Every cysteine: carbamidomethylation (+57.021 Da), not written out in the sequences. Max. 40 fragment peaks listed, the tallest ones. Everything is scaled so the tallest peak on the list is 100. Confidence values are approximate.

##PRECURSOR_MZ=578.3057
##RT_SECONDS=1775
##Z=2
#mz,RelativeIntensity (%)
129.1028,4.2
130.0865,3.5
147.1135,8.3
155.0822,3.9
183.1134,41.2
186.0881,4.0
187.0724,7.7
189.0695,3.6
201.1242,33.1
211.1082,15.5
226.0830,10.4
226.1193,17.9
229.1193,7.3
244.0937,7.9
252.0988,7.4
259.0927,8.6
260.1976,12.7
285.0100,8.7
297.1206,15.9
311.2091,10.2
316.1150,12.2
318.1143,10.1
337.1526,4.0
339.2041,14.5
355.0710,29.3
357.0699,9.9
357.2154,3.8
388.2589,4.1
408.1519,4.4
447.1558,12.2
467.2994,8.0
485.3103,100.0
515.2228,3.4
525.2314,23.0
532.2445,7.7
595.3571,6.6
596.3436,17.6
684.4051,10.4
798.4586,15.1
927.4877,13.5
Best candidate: EVENAQPGALK (99%)
Mods: none | Elemental formula: C49H82N14O18 | Explained intensity: 60% | Bonds covered: 7 of 10 | Protein: Medium-chain acyl-CoA ligase ACSF2, mitochondrial (ACSF2, Q96CM8) | Species: Homo sapiens | Precursor neutral mass: 1154.597 Da | Order not shown by the fragments: E1-V2, A5-Q6, G8-A9
Peak identities: 147.1135 (y_1), 260.1976 (y_2), 388.2589 (y_4), 485.3103 (y_5), 684.4051 (y_7), 798.4586 (y_8), 927.4877 (y_9), 229.1193 (b_2), 129.1028 (y_1-H2O), 130.0865 (y_1-NH3), 596.3436 (y_6-NH3), 211.1082 (b_2-H2O), 525.2314 (b_5-H2O), 201.1242 (a_2), 155.0822 (internal-PG), 186.0881 (internal-NA), 226.0830 (internal-EN-H2O), 226.1193 (internal-QP), 244.0937 (internal-EN), 339.2041 (internal-PGAL)

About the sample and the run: The sample material stems from Homo sapiens. The experiment used HCD for fragmentation.